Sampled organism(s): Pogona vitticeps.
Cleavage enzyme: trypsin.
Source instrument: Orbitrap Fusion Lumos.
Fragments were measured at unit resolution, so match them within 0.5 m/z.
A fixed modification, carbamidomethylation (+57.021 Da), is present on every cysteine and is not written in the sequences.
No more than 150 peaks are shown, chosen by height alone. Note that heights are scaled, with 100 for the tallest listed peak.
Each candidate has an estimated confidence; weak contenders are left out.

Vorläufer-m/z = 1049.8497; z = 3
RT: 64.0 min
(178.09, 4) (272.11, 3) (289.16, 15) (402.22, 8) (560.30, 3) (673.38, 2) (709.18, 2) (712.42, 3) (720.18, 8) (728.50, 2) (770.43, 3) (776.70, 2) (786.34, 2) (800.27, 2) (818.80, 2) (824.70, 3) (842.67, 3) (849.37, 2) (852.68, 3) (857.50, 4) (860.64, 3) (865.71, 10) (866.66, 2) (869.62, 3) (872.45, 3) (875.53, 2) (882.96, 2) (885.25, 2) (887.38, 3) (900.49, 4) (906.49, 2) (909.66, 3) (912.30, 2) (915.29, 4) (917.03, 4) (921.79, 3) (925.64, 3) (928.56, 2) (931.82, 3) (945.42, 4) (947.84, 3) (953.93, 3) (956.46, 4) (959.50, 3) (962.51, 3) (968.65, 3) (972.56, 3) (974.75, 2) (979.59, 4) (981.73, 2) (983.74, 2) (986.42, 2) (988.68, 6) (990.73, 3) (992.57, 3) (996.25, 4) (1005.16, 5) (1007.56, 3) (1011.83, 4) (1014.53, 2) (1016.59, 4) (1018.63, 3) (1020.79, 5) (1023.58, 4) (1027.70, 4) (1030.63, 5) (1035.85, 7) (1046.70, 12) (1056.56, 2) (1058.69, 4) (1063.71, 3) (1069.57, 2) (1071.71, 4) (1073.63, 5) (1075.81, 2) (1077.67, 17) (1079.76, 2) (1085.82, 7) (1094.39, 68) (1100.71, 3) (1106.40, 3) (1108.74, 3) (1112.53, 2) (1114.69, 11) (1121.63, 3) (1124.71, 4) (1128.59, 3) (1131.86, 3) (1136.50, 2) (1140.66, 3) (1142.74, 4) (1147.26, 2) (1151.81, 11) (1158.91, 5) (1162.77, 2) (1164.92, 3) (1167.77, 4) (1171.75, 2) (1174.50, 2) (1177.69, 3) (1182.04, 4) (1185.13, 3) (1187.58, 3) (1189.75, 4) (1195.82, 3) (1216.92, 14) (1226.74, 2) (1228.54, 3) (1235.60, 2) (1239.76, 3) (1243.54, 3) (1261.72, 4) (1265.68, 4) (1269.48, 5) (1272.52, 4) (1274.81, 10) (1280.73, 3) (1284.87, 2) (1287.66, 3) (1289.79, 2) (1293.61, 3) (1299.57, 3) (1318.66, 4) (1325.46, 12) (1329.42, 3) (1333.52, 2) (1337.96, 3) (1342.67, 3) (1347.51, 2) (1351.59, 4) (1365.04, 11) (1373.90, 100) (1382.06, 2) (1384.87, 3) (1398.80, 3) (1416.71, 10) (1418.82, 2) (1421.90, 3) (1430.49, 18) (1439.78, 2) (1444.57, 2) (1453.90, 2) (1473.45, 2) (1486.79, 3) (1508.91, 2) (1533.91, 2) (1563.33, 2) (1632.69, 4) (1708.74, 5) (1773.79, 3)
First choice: CQLPTDMDPLSVSCSLNDSGQLIITARR, 99%
Calculated monoisotopic mass: 3146.5159 Da; Error: +3.6 ppm; Share of listed intensity explained: 38%; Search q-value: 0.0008; Source protein: Heat shock protein beta-7-like (LOC110089830, A0A6J0V9B7); Position in protein: 117-144; Precursor neutral mass: 3146.527 Da
Annotated peaks: 289.16 is b2 | 402.22 is y3 or b3 | 842.67 is y7 | 1027.70 is y9 | 1094.39 is y20^2+ | 1114.69 is y10 | 1151.81 is y21^2+ | 1216.92 is y22^2+ | 1274.81 is y23^2+ | 1325.46 is y24^2+ | 1373.90 is y25^2+ or b25^2+ | 1416.71 is a13 | 1430.49 is y26^2+